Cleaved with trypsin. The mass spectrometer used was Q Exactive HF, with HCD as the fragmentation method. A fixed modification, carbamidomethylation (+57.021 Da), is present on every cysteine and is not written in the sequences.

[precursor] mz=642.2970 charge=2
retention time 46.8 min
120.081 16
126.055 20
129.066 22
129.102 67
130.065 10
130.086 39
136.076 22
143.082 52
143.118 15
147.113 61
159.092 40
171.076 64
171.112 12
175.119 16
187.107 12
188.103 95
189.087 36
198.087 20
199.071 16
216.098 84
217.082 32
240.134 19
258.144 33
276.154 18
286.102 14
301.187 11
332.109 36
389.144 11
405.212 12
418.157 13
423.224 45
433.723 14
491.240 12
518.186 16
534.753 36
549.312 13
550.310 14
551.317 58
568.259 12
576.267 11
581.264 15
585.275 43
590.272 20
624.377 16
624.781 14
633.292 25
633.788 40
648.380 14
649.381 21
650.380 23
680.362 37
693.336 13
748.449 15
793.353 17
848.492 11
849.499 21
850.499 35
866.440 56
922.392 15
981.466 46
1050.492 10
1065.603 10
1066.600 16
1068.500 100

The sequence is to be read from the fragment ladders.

For precursor m/z 642.2970 and charge 2+: neutral mass 1282.579 Da.

The y series is read from the C-terminus and starts from water plus a proton (19.018):
y1 147.113: +128.095 = K
y2 276.154: +129.041 = E
y3 423.224: +147.070 = F
y4 551.317: +128.093 = K
y5 680.362: +129.045 = E
y6 866.440: +186.078 = W
y7 981.466: +115.026 = D
y8 1068.500: +87.034 = S
Subtract the last y ion from the whole peptide (MH+): 215.09 = a gap, perhaps N + T, or Q + S

b ions: N-terminus first, starting mass one proton (1.007):
b2 216.098: +215.091 = a gap, perhaps N + T, or Q + S
b4 418.157: +202.059 = a gap, perhaps A + M, or D + S

Together the steps give [gap 215.091]SDWEKFEK, with each open stretch written as its mass.

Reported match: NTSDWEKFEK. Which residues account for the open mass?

NT accounts for the 215.091 gap (calc. 215.091).
The peptide's calculated mass is 1282.583 Da.

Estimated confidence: 0.99
Peak identities: 1068.500 (y(8)), 188.103 (a(2)), 216.098 (b(2)), 129.102 (y(1)-H2O), 171.076 (int. TS-H2O), 147.113 (y(1)), 551.317 (y(4)), 866.440 (y(6)), 981.466 (y(7)), 423.224 (y(3)), 585.275 (y(9)^2), 159.092 (imm(W)), 633.788 (precursor-NH3^2), 130.086 (y(1)-NH3), 680.362 (y(5)), 534.753 (y(8)^2), 189.087 (int. TS), 258.144 (y(2)-H2O), 633.292 (precursor-H2O^2), 198.087 (b(2)-H2O), 276.154 (y(2)), 199.071 (b(2)-NH3), 518.186 (int. SDWE), 120.081 (imm(F)), 433.723 (y(6)^2), 286.102 (b(3)-NH3), 418.157 (b(4)), 405.212 (y(3)-H2O), 491.240 (y(7)^2), 576.267 (y(9)-H2O^2), 389.144 (int. SDW), 1050.492 (y(8)-H2O)